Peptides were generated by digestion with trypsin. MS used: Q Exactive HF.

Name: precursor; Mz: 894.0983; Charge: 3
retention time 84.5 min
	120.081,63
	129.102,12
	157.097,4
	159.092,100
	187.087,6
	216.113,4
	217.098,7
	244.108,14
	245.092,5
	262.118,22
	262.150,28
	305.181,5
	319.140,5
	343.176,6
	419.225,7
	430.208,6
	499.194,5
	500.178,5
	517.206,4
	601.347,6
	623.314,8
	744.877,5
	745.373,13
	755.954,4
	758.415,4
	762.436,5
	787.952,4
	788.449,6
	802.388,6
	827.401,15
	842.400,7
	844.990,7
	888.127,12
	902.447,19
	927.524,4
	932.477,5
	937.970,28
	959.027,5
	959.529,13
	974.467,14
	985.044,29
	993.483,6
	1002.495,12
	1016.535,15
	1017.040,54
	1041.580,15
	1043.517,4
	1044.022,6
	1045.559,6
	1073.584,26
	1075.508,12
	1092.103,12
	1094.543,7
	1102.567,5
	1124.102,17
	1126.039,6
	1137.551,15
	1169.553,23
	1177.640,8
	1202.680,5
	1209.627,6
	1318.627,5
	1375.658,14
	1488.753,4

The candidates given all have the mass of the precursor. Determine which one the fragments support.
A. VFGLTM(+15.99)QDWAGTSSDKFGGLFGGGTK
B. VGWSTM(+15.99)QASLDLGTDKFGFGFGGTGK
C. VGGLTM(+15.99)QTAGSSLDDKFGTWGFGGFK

Option B: VGWSTM(+15.99)QASLDLGTDKFGFGFGGTGK. Number of matched b and y ions: 2 for A, 19 for B and 1 for C.

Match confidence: 0.99
Assigned peaks: y3 = 305.181, y5 = 419.225, y7 = 623.314, y9 = 827.401, y10 = 974.467, y11 = 1102.567, y13 = 1318.627, y14 = 1375.658, y15 = 1488.753, y15^2 = 744.877, y16^2 = 802.388, y18^2 = 902.447, y19^2 = 937.970, y21^2 = 1075.508, y22^2 = 1126.039, y23^2 = 1169.553, b2 = 157.097, b3 = 343.176, b4 = 430.208, y20-NH3^2 = 993.483, y21-CH4SO^2 = 1043.517, y23-CH4SO^2 = 1137.551, a2 = 129.102, int GW-CO = 216.113, int GW = 244.108, int GFG = 262.118, int GFGG = 319.140, F immonium = 120.081, W immonium = 159.092, y21-CH4SO^2 13C = 1044.022